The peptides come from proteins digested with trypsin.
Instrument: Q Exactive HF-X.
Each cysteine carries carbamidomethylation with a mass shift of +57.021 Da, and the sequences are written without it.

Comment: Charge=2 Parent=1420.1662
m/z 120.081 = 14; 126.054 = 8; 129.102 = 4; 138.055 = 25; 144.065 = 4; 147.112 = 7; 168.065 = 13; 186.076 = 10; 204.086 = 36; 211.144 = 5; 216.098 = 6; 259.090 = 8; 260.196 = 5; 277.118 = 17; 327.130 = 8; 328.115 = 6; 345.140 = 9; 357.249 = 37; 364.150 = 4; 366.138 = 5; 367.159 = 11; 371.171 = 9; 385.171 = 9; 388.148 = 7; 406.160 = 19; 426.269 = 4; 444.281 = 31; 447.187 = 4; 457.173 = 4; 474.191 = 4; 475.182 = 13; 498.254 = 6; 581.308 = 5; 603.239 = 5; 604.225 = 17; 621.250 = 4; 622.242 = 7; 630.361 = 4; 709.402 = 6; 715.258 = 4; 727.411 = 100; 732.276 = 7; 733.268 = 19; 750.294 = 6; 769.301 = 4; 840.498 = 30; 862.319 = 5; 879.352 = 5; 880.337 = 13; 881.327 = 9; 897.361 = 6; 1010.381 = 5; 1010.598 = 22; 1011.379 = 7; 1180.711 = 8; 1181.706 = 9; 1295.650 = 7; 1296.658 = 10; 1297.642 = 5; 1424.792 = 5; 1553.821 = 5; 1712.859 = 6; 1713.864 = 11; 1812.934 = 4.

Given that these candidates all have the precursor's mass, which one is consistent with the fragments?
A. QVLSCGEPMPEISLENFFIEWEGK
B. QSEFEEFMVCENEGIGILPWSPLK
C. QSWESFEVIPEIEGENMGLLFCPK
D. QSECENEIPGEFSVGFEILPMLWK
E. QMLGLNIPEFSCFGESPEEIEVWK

The peptide is QSEFEEFMVCENEGIGILPWSPLK (B). For the b and y ions, the match counts are 1 for A, 15 for B, 2 for C, 3 for D and 1 for E.

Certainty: 99%
Ions assigned: 120.081 = imm F, 129.102 = y1-H2O, 147.112 = y1, 211.144 = internal-LP, 216.098 = b2, 259.090 = internal-EE, 260.196 = y2, 277.118 = internal-EF, 327.130 = b3-H2O, 328.115 = b3-NH3, 345.140 = b3, 357.249 = y3, 364.150 = internal-SEF, 371.171 = internal-PWS, 388.148 = internal-EFE-H2O, 406.160 = internal-EFE, 426.269 = y4-H2O, 444.281 = y4, 474.191 = b4-H2O, 475.182 = b4-NH3, 581.308 = internal-PWSPL, 603.239 = b5-H2O, 604.225 = b5-NH3, 621.250 = b5, 630.361 = y5, 709.402 = y6-H2O, 727.411 = y6, 732.276 = b6-H2O, 733.268 = b6-NH3, 750.294 = b6, 840.498 = y7, 879.352 = b7-H2O, 880.337 = b7-NH3, 897.361 = b7, 1010.381 = b8-H2O, 1010.598 = y9, 1011.379 = b8-NH3, 1180.711 = y11, 1181.706 = y11 13C, 1712.859 = y15, 1713.864 = y15 13C